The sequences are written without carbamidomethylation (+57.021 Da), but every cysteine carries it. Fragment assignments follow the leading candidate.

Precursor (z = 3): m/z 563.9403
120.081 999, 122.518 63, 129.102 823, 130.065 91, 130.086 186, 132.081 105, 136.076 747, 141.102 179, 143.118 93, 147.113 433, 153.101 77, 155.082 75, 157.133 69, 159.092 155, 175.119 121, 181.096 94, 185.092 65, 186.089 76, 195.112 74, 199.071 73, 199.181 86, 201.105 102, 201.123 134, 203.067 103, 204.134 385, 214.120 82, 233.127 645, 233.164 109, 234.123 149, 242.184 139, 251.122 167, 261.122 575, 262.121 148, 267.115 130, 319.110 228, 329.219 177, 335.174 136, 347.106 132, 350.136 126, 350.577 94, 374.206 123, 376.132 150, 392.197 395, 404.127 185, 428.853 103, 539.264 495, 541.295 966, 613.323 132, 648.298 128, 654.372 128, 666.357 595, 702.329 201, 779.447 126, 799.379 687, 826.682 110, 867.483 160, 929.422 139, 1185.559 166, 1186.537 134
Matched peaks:
- 147.113: y1 +K
- 204.134: y2 +G
- 335.174: y3 +M
- 392.197: y4 +G
- 539.264: y5 +F
- 702.329: y6 +Y
- 799.379: y7 +P
- 1185.559: y10 +KEE
- 129.102: y1-H2O
- 130.086: y1-NH3
- 201.105: a2
- 374.206: int. PYL
- 120.081: F immonium
- 136.076: Y immonium
Putative IDs:
#1 MPYLKEEPYFGMGK, 99%
Calculated mass: 1688.7942 Da
Precursor mass error: +2.9 ppm
Backbone bonds with an ion: 8 of 13
Taxon: Homo sapiens
Residues the ladder does not order: M1-L4, K5-E7

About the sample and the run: organism=Homo sapiens. Conditions of this sample: material: cultured cells; fraction: HILIC fraction 9. Proteolytic enzyme: trypsin. Fragmentation by HCD.